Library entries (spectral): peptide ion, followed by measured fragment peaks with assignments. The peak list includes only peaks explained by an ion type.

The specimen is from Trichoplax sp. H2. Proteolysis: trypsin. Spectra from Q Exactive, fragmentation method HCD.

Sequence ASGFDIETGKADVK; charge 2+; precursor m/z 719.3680
'120.081': 814 <immonium F>
'129.102': 682 <y1-H2O>
'130.086': 272 <y1-NH3>
'131.081': 178 <a2>
'147.113': 595 <y1>
'159.076': 187 <b2>
'198.087': 357 <b3-H2O>
'246.181': 999 <y2>
'320.123': 192 <GFD internal>
'407.155': 194 <SGFD internal>
'478.192': 260 <b5>
'617.360': 181 <y6>
'640.327': 266 <y12 2+>
'683.842': 188 <y13 2+>
'847.451': 360 <y8>
'960.531': 261 <y9>
'1075.567': 424 <y10>
'1192.554': 301 <b12>
Certainty: firm

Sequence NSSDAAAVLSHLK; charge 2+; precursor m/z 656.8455
'110.071': 169 <immonium H>
'129.102': 702 <y1-H2O>
'130.086': 252 <y1-NH3>
'147.113': 417 <y1>
'174.087': 807 <a2>
'187.071': 128 <DA internal>
'202.082': 999 <b2>
'260.196': 163 <y2>
'397.252': 106 <y3>
'404.140': 261 <b4>
'484.287': 484 <y4>
'597.370': 430 <y5>
'696.440': 290 <y6>
'767.473': 810 <y7>
'838.514': 599 <y8>
'909.550': 595 <y9>
'1024.575': 400 <y10>
'1111.598': 297 <y11>
Certainty: firm

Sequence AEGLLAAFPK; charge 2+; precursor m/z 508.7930
'84.045': 117 <immonium E-H2O>
'84.081': 159 <immonium K-NH3>
'86.097': 999 <immonium L/I>
'102.055': 193 <immonium E>
'120.081': 341 <immonium F>
'129.102': 203 <y1-H2O>
'130.086': 101 <y1-NH3>
'147.112': 239 <y1>
'173.092': 372 <a2>
'201.087': 228 <b2>
'244.165': 242 <y2>
'258.108': 175 <b3>
'533.307': 141 <y5>
'646.397': 116 <y6>
Certainty: firm